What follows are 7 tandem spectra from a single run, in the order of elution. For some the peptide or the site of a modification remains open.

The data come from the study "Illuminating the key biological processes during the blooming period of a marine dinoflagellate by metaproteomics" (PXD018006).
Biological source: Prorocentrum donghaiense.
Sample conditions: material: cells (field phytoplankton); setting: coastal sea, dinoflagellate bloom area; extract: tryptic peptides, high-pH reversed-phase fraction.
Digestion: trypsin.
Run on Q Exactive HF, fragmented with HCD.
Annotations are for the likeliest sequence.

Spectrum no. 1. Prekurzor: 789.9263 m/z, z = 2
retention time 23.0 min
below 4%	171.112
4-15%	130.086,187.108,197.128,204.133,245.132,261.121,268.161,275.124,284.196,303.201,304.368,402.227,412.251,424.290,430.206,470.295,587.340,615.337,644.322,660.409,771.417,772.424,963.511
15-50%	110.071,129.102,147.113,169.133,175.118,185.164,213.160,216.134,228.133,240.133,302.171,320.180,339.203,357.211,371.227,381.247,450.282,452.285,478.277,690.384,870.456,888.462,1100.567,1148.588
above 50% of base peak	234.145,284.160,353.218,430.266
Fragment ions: y1+ at 147.113, y2+ at 234.145, y4+ at 430.266, y6+ at 690.384, y9+ at 963.511, y10+ at 1100.567, b2+ at 228.133, b4+ at 478.277, b5+ at 615.337, b8+ at 888.462, b10+ at 1148.588, y1-H2O+ at 129.102, y1-NH3+ at 130.086, y2-H2O+ at 216.134, y4-H2O+ at 412.251, y7-NH3+ at 772.424, b8-H2O+ at 870.456, a4+ at 450.282, a5+ at 587.340, int(VP-CO) at 169.133, int(SV) at 187.108, int(VP) at 197.128, int(PY) at 261.121, int(HH) at 275.124, int(SVP) at 284.160, imm(H) at 110.071
Peptide: INLHHSSVPYPVSK selected as M+1, probability 0.99
Mods: none; Calculated monoisotopic mass: 1576.8362 Da; Backbone bonds with an ion: 7 of 13; Measured neutral mass: 1577.838 Da (M+1 peak); Order not fixed by the main ion series: I1-N2, L3-H4, S6-V8, P9-Y10, P11-V12

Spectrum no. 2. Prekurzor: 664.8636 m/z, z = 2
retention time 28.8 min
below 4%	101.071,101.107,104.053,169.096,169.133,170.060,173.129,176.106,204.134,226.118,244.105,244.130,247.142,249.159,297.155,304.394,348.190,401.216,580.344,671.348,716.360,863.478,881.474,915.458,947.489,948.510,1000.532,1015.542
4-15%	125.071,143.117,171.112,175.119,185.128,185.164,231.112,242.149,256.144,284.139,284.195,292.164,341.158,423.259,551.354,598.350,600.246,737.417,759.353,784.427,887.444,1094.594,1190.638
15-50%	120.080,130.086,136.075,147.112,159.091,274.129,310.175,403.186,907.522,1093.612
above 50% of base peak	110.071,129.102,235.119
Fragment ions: y1+ at 147.112, y2+ at 310.175, y3+ at 423.259, y4+ at 551.354, y6+ at 737.417, y8+ at 907.522, b2+ at 235.119, y1-H2O+ at 129.102, y1-NH3+ at 130.086, y2-H2O+ at 292.164, b3-H2O+ at 403.186, b7-H2O+ at 759.353, b8-H2O+ at 887.444, b9-H2O+ at 1000.532, int(GI-CO) at 143.117, int(GI) at 171.112, int(IA) at 185.128, int(GIA) at 242.149, int(WG) at 244.105, int(DK) at 244.130, int(PW-CO) at 256.144, int(PW) at 284.139, int(PWG) at 341.158, imm(K) at 101.107, imm(H) at 110.071, imm(Y) at 136.075, imm(W) at 159.091
Peptide: HPWGIADKLYK selected as M+1, probability 0.99
Mods: none; Calculated monoisotopic mass: 1326.7085 Da; Backbone bonds with an ion: 7 of 10; Measured neutral mass: 1327.713 Da (M+1 peak); Order not fixed by the main ion series: H1-P2, G4-I5, A6-D7

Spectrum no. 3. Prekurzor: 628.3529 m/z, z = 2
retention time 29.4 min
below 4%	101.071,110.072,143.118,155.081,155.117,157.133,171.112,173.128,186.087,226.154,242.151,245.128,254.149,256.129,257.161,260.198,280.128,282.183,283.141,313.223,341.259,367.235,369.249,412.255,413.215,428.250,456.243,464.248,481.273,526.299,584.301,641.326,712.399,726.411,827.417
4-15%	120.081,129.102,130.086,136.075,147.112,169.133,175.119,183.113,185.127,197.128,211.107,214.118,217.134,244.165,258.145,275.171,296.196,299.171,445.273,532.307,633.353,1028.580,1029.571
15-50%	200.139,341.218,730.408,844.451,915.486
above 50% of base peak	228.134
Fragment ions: y1+ at 147.112, y2+ at 275.171, y4+ at 445.273, y5+ at 532.307, y6+ at 633.353, y7+ at 730.408, y8+ at 844.451, y9+ at 915.486, y10+ at 1028.580, b2+ at 228.134, b3+ at 341.218, b4+ at 412.255, b5+ at 526.299, y1-H2O+ at 129.102, y1-NH3+ at 130.086, y2-H2O+ at 257.161, y2-NH3+ at 258.145, y4-NH3+ at 428.250, y7-H2O+ at 712.399, y8-NH3+ at 827.417, b2-NH3+ at 211.107, a2+ at 200.139, a3+ at 313.223, int(GL-CO) at 143.118, int(IA-CO) at 157.133, int(GL) at 171.112, int(IA) at 185.127, int(AN) at 186.087, int(LQ) at 242.151, int(ANP) at 283.141, int(NIA) at 299.171, int(NIAN) at 413.215, int(PTSGL) at 456.243, int(PTSGLQ) at 584.301, imm(Q) at 101.071
Peptide: LNIANPTSGLQK, probability 0.75
Measured neutral mass: 1254.691 Da

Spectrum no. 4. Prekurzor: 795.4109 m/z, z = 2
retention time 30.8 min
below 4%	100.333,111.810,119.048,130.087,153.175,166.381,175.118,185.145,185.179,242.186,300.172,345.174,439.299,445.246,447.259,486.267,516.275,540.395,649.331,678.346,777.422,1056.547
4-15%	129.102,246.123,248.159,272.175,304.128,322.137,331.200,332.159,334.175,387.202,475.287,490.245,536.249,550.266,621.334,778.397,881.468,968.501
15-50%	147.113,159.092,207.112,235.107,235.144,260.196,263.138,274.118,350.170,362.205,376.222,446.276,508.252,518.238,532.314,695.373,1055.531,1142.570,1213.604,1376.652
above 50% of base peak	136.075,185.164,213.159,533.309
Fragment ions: y1+ at 147.113, y2+ at 248.159, y3+ at 362.205, y4+ at 475.287, y5+ at 532.314, y6+ at 695.373, y8+ at 881.468, y9+ at 968.501, y10+ at 1055.531, y11+ at 1142.570, y12+ at 1213.604, y13+ at 1376.652, b2+ at 213.159, b3+ at 376.222, b4+ at 447.259, b6+ at 621.334, y1-H2O+ at 129.102, y1-NH3+ at 130.087, y3-NH3+ at 345.174, y6-NH3+ at 678.346, y7-NH3+ at 777.422, b5-H2O+ at 516.275, a2+ at 185.164, int(YA-CO) at 207.112, int(YA) at 235.107, int(VY-CO) at 235.144, int(VY) at 263.138, int(YAS-H2O) at 304.128, int(YAS) at 322.137, int(SVY-H2O) at 332.159, int(VYA) at 334.175, int(SVY) at 350.170, imm(Y) at 136.075
Peptide: IVYASSSSVYGLNTK selected as M+1, probability 0.99
Mods: none; Calculated monoisotopic mass: 1587.8144 Da; Backbone bonds with an ion: 12 of 14; Measured neutral mass: 1588.807 Da (M+1 peak); Order not fixed by the main ion series: I1-V2, S8-V9

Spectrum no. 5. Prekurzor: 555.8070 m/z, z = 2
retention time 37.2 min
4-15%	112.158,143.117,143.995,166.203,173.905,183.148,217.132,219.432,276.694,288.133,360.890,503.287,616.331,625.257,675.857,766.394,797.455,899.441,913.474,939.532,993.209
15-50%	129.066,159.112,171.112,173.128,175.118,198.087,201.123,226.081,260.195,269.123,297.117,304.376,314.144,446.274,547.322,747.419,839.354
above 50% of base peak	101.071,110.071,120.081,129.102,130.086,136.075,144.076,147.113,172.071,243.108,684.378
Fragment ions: y1+ at 147.113, y2+ at 260.195, y3+ at 446.274, y4+ at 547.322, y5+ at 684.378, y6+ at 797.455, y8+ at 939.532, b1+ at 172.071, b2+ at 243.108, b3+ at 314.144, y1-H2O+ at 129.102, y1-NH3+ at 130.086, b2-NH3+ at 226.081, b3-NH3+ at 297.117, a1+ at 144.076, int(TW) at 288.133, imm(Q) at 101.071, imm(H) at 110.071
Peptide: [Carbamyl]-QAAIHTWLK, probability 0.85
Mods: carbamylation on the N-terminus; Calculated monoisotopic mass: 1109.5982 Da; Backbone bonds with an ion: 8 of 8; Measured neutral mass: 1109.599 Da; Order not fixed by the main ion series: none

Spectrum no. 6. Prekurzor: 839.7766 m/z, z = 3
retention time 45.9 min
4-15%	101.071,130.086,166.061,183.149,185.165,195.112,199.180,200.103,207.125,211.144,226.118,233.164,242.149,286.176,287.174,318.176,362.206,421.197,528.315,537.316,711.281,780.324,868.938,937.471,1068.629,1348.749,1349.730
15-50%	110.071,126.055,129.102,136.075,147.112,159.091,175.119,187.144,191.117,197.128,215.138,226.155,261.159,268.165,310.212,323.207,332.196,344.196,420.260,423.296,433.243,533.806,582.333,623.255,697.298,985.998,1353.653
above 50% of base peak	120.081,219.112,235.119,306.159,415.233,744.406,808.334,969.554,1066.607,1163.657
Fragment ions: y1+ at 175.119, y2+ at 306.159, y6+ at 744.406, y8+ at 969.554, y9+ at 1066.607, y9++ at 533.806, y10+ at 1163.657, y10++ at 582.333, y12+ at 1348.749, y15++ at 868.938, y16++ at 937.471, y17++ at 985.998, b2+ at 219.112, b3+ at 332.196, b4+ at 433.243, b12+ at 1353.653, b4-H2O+ at 415.233, b5-H2O+ at 528.315, a2+ at 191.117, int(LP-CO) at 183.149, int(LT-CO) at 187.144, int(PP) at 195.112, int(LT-H2O) at 197.128, int(PH-CO) at 207.125, int(LP) at 211.144, int(LT) at 215.138, int(QP) at 226.118, int(PK) at 226.155, int(PH) at 235.119, int(ALT-H2O) at 268.165, int(ALT) at 286.176, int(PLV) at 310.212, int(PPK) at 323.207, int(PPPK) at 420.260, int(PHW) at 421.197, int(PHWSD) at 623.255, imm(Q) at 101.071, imm(H) at 110.071, imm(F) at 120.081, imm(W) at 159.091
Peptide: FALTLPHWSDGQPPPKPLVEMR selected as M+1, probability 0.99
Mods: none; Calculated monoisotopic mass: 2515.3046 Da; Backbone bonds with an ion: 13 of 21; Measured neutral mass: 2516.308 Da (M+1 peak); Order not fixed by the main ion series: F1-A2, W8-D10, G11-Q12, P15-K16, P17-E20

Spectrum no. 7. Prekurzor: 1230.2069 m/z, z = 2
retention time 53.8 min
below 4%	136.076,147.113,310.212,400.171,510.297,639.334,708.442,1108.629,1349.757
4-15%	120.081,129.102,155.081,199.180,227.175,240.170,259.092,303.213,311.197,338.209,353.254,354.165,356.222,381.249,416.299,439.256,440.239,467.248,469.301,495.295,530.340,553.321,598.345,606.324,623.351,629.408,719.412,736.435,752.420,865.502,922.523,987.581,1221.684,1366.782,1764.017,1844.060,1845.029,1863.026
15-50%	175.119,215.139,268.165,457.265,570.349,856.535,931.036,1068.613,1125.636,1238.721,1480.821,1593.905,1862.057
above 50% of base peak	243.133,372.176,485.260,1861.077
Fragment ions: y1+ at 175.119, y2+ at 303.213, y3+ at 416.299, y4+ at 530.340, y5+ at 629.408, y7+ at 856.535, y9+ at 1068.613, y10+ at 1125.636, y11+ at 1238.721, y12+ at 1366.782, y13+ at 1480.821, y14+ at 1593.905, y16+ at 1764.017, y17+ at 1861.077, y17++ at 931.036, y18++ at 987.581, b2+ at 243.133, b3+ at 372.176, b4+ at 485.260, b5+ at 598.345, b7+ at 752.420, b8+ at 865.502, y11-NH3+ at 1221.684, y12-NH3+ at 1349.757, y17-NH3++ at 922.523, b3-H2O+ at 354.165, b4-H2O+ at 467.248, a2+ at 215.139, a4+ at 457.265, a5+ at 570.349, int(PG) at 155.081, int(LL-CO) at 199.180, int(LL) at 227.175, int(EE) at 259.092, int(LPG) at 268.165, int(LLPG) at 381.249, int(PGIIN) at 495.295, int(PGIINQ) at 623.351
Peptide: LEELLPGIINQLGPDNLVNLKR selected as M+1, probability 0.99
Mods: none; Calculated monoisotopic mass: 2457.3955 Da; Backbone bonds with an ion: 18 of 21; Measured neutral mass: 2458.399 Da (M+1 peak); Order not fixed by the main ion series: L1-E2, P14-D15, N16-L17